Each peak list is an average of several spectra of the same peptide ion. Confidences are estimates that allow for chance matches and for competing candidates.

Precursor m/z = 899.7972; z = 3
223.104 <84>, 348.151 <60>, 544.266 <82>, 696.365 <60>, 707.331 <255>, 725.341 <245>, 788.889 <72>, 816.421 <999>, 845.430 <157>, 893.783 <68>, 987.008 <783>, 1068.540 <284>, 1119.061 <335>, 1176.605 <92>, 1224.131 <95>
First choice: YSPITYPSVLGEPLHGEDLANSIPK [90%]
Intensity explained: 96%; Bonds covered: 7 of 24
Matched peaks: 223.104 (a2+), 348.151 (b3+), 544.266 (b5-H2O+), 707.331 (b6-H2O+), 725.341 (b6+), 788.889 (y15++), 816.421 (y23+++), 845.430 (y16++), 893.783 (precursor-H2O+++), 987.008 (y19++), 1068.540 (y20++), 1119.061 (y21++), 1224.131 (y23++)

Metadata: Taxon: Zea mays. Fragmentation mode: CID.